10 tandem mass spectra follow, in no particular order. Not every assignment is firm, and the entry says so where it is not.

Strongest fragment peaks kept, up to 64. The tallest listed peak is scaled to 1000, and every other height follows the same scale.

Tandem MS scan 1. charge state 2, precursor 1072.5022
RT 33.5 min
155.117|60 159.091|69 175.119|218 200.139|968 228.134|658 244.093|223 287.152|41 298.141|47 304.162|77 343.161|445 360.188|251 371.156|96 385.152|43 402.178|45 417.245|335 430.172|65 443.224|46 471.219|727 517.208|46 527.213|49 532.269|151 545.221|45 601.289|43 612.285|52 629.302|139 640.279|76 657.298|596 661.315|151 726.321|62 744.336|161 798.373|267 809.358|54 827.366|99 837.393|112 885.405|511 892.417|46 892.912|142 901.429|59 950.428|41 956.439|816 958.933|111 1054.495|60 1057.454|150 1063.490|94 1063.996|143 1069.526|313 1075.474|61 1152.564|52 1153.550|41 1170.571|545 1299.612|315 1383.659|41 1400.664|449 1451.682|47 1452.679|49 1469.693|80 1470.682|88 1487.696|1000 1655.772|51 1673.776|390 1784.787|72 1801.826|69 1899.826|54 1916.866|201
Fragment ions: 1487.696 [y13], 200.139 [a2], 956.439 [y8], 471.219 [b4], 228.134 [b2], 657.298 [b5], 1170.571 [y10], 885.405 [y7], 1400.664 [y12], 343.161 [b3], 1673.776 [y14], 417.245 [y3], 1299.612 [y11], 1069.526 [y9], 798.373 [y6], 244.093 [int. DQ], 175.119 [y1], 1916.866 [y16], 744.336 [b6], 532.269 [y4], 661.315 [y5], 1057.454 [b9-H2O], 1063.996 [prec-H2O++ M+1], 892.912 [y15-NH3++], 629.302 [a5], 837.393 [y14++], 958.933 [y16++], 827.366 [b7-H2O], 1063.490 [prec-H2O++], 1469.693 [y13-H2O], 304.162 [y2], 159.091 [immonium W], 1801.826 [y15], 430.172 [int. DQW], 726.321 [b6-H2O], 1075.474 [b9], 1899.826 [y16-NH3], 1152.564 [y10-H2O], 1655.772 [y14-H2O], 892.417 [y15-H2O++], 443.224 [a4], 402.178 [int. QWS], 950.428 [y16-NH3++], 1153.550 [y10-NH3]
Rank 1: (cam)-AVDQWSTETIASHEDIER, 75% / none of these, 25%

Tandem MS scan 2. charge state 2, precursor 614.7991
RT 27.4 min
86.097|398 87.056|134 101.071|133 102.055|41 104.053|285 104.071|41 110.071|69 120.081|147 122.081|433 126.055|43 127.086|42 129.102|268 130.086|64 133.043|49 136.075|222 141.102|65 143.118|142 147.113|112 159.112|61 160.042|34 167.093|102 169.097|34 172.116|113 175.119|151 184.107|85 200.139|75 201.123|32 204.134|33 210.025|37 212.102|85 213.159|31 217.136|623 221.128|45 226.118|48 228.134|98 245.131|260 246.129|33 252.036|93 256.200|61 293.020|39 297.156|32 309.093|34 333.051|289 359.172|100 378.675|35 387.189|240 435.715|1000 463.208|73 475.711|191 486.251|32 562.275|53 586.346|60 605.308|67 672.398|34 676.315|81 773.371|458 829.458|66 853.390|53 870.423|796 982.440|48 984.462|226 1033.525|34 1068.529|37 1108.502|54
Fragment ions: 435.715 [y7++], 870.423 [y7], 217.136 [a2], 773.371 [y6], 86.097 [immonium L/I], 104.053 [immonium M], 245.131 [b2], 387.189 [y6++], 984.462 [y8], 175.119 [y1], 87.056 [immonium N], 101.071 [immonium Q], 359.172 [b3], 228.134 [int. LN], 212.102 [int. NP], 184.107 [int. NP-CO], 676.315 [y5], 200.139 [int. LN-CO], 463.208 [y3], 562.275 [y4], 853.390 [y7-NH3], 133.043 [immonium C(cam)], 378.675 [y6-NH3++]
Rank 1: MLNPPNVC(cam)QR, 99%

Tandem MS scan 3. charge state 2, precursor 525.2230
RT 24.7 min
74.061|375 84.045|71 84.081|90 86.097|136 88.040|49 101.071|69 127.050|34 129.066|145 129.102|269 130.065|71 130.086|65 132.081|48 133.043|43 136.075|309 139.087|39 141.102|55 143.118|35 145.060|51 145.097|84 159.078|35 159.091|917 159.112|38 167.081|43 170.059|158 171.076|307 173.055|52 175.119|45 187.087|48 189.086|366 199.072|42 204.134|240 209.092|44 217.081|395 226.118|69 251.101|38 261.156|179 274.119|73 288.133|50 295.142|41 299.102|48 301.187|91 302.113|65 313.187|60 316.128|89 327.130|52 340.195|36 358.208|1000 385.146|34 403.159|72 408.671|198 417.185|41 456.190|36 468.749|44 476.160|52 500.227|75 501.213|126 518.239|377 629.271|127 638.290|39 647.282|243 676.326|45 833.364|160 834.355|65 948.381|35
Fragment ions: none
Rank 1: none found

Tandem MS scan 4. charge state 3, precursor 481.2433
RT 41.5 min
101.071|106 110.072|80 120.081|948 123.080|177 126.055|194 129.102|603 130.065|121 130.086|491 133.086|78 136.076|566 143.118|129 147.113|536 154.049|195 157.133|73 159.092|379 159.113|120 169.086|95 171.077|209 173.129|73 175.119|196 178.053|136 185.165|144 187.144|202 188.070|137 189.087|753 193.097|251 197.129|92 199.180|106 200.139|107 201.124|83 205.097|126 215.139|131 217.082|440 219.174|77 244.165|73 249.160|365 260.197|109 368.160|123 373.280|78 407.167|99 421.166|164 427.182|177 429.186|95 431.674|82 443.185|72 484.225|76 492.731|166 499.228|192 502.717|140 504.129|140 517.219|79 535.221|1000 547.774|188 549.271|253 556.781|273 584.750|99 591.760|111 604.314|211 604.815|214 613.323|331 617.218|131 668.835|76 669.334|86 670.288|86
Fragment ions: 189.087 [a2], 129.102 [y1-H2O], 147.113 [y1], 130.086 [y1-NH3], 217.082 [b2], 613.323 [y11++], 556.781 [y10++], 604.815 [y11-NH3++], 604.314 [y11-H2O++], 187.144 [y3++], 547.774 [y10-H2O++], 260.197 [y2], 669.334 [y12-NH3++], 373.280 [y3], 668.835 [y12-H2O++]
Rank 1: SELAVSSELDLLK plus a potassium ion in place of a proton (+37.956 Da), site not determined, 40% / none of these, 60%

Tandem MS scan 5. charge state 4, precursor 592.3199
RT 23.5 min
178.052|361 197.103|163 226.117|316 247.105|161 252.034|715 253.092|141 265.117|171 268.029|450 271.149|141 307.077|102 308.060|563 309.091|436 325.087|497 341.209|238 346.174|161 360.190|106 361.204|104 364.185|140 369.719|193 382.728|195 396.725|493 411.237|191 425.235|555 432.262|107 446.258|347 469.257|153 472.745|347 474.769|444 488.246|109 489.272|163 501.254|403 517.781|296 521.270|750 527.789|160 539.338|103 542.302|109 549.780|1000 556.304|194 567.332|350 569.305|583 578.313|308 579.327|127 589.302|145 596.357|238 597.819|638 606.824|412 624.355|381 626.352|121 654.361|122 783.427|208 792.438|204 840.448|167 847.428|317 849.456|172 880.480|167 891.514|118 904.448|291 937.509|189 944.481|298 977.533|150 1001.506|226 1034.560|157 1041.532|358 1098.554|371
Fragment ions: 521.270 [y9++], 597.819 [b10-H2O++], 569.305 [y10-NH3++], 425.235 [b7++], 474.769 [b8++], 606.824 [b10++], 624.355 [b5], 1041.532 [y9], 472.745 [y8++], 847.428 [y7], 944.481 [y8], 556.304 [b9++], 937.509 [b16++], 849.456 [b7], 489.272 [y9-CH4SO++], 197.103 [b2-NH3], 346.174 [int. VYT-H2O], 977.533 [y9-CH4SO], 364.185 [int. VYT], 654.361 [b11-H2O++], 488.246 [int. PQVY], 361.204 [b6++]
Rank 1: GRPK(glut)APQVYTIPPPKEQM(ox)AK, 60% / none of these, 40%

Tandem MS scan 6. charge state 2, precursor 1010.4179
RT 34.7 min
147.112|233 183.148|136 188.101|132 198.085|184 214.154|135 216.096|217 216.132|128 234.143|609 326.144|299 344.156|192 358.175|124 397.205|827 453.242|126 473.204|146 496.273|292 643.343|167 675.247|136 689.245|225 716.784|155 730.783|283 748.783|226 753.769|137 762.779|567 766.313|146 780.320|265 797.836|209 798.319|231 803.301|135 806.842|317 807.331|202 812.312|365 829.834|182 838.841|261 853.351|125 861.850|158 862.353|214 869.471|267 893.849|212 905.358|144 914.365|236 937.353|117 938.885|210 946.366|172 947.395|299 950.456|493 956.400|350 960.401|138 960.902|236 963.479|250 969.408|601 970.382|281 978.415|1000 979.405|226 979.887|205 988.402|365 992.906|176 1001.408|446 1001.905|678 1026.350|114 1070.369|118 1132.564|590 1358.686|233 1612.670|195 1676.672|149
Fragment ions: 978.415 [prec-CH4SO++], 397.205 [y3], 1001.905 [prec-NH3++], 234.143 [y2], 950.456 [y8], 1001.408 [prec-H2O++], 806.842 [y14-CH4SO++], 326.144 [b3-H2O], 496.273 [y4], 838.841 [y14++], 147.112 [y1], 216.096 [b2], 1612.670 [y14-CH4SO], 344.156 [b3], 198.085 [b2-H2O], 829.834 [y14-H2O++], 643.343 [y5], 1676.672 [y14], 473.204 [int. PIM(ox)D], 188.101 [a2], 216.132 [y2-H2O], 358.175 [int. PIM(ox)], 1070.369 [b9]
Rank 1: NTQPIM(ox)DTDGSYFVYSK plus a calcium ion in place of two protons (+37.947 Da), site not determined, 90%

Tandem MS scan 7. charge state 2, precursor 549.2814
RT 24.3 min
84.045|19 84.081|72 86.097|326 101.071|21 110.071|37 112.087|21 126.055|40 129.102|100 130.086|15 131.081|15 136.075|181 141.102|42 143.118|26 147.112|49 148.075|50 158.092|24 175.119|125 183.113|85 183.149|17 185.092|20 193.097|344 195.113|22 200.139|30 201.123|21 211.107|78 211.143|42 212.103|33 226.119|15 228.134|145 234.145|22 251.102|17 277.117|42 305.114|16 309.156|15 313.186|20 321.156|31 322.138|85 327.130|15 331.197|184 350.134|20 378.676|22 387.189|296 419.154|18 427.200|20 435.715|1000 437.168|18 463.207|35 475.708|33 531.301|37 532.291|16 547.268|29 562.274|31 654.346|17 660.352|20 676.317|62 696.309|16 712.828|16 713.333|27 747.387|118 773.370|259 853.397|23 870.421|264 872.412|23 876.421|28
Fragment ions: 435.715 [y7++], 86.097 [immonium L/I], 387.189 [y6++], 870.421 [y7], 773.370 [y6], 228.134 [b2], 175.119 [y1], 211.107 [b2-NH3], 676.317 [y5], 463.207 [y3], 212.103 [int. NP], 562.274 [y4], 200.139 [a2], 158.092 [y1-NH3], 853.397 [y7-NH3], 378.676 [y6-NH3++], 195.113 [int. PP], 112.087 [immonium R-NH3], 101.071 [immonium Q], 427.200 [y7-NH3++], 84.045 [immonium Q-NH3], 696.309 [int. PPNVC(cam)Q], 309.156 [int. NPP]
Rank 1: LNPPNVC(cam)QR, 99%

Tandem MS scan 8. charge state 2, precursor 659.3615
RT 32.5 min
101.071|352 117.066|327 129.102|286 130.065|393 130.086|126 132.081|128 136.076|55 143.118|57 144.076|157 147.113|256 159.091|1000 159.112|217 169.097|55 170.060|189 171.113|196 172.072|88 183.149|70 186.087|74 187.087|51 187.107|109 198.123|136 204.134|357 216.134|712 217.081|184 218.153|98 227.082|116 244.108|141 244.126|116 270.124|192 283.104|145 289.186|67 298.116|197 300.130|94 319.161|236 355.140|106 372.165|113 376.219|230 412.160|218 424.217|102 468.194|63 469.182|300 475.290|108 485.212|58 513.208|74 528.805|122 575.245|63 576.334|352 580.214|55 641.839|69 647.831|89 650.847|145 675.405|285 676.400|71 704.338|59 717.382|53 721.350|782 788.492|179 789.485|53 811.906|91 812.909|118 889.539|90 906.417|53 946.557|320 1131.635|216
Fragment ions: 159.091 [immonium W], 576.334 [y6], 101.071 [immonium Q], 946.557 [y10], 129.102 [y1-H2O], 675.405 [y7], 147.113 [y1], 376.219 [y4], 412.160 [b4-NH3], 1131.635 [y12], 788.492 [y8], 650.847 [prec-NH3++], 244.108 [b2], 130.086 [y1-NH3], 528.805 [y11-H2O++], 372.165 [b3], 475.290 [y5], 355.140 [b3-NH3], 218.153 [y2], 889.539 [y9], 513.208 [b5-NH3], 289.186 [y3]
Rank 1: WGQGTLVTVSAAK, 99%

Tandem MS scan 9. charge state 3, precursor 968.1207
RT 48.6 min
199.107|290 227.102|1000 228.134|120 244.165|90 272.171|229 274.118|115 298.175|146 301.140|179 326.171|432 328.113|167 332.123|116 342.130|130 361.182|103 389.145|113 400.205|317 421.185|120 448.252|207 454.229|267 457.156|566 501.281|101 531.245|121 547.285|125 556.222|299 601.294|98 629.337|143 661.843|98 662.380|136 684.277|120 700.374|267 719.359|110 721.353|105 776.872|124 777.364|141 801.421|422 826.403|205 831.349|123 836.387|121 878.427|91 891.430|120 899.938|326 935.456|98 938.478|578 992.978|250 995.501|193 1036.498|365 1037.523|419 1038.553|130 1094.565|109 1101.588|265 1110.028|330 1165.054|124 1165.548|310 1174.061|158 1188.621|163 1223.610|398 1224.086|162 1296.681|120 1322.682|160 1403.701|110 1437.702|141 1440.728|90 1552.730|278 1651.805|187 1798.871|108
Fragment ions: 227.102 [int. PE], 457.156 [b4], 326.171 [int. PEV], 801.421 [y7], 1223.610 [y10], 1036.498 [y17++], 1110.028 [y18++], 899.938 [y15++], 1165.548 [y19-NH3++], 556.222 [b5], 199.107 [int. PE-CO], 1552.730 [y13], 454.229 [int. PEVQ], 700.374 [y6], 992.978 [y16++], 272.171 [y2], 826.403 [y14++], 995.501 [y8], 1651.805 [y14], 328.113 [b3], 1322.682 [y11], 1174.061 [y19++], 629.337 [y5], 1437.702 [y12], 342.130 [int. DPE], 1165.054 [y19-H2O++], 776.872 [y13++], 831.349 [b7], 684.277 [b6], 421.185 [int. FSW], 228.134 [int. VQ], 891.430 [y15-NH3++], 274.118 [int. SW], 719.359 [y12++], 1094.565 [y9], 1798.871 [y15], 501.281 [y4], 601.294 [int. PEVQF], 661.843 [y11++]
Rank 1: DDPEVQFSWFVDDVEVH(cam)TAQTQPR, 70% / none of these, 30%

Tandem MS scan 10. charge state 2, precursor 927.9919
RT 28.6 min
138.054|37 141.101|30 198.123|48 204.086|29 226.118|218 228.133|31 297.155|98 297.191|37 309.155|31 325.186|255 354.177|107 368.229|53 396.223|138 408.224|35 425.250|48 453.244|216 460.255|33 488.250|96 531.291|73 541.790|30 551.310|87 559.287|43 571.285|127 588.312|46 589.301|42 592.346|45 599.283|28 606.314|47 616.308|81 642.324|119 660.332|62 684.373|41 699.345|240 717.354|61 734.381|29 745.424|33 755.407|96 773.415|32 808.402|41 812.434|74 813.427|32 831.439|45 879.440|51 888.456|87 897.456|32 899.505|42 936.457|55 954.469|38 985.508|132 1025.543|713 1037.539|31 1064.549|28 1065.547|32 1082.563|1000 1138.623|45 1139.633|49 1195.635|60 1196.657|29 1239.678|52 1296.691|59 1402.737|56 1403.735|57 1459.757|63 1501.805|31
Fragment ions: 1082.563 [y9], 325.186 [int. PQV], 396.223 [b4], 985.508 [y8], 642.324 [b6-H2O], 297.155 [b3], 755.407 [b7-H2O], 488.250 [int. PQVY], 888.456 [y7], 531.291 [a5], 1459.757 [y12], 660.332 [b6], 1195.635 [y10], 1296.691 [y11], 368.229 [a4], 559.287 [b5], 745.424 [a7], 773.415 [b7], 1065.547 [y9-H2O M+1], 141.101 [a2], 541.790 [y9++], 1064.549 [y9-H2O]
Rank 1: APQVYTIPPPKEQM(cam)AK, 15% / APQVYTIPPPK(cam)EQMAK, 5% / APQVYTIPPPKE(cam)QMAK, 5% / none of these, 75%
The peaks do not settle the modification site.

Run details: Proteins were cut into peptides with trypsin. The mass spectrometer used was Q Exactive, with HCD as the fragmentation method.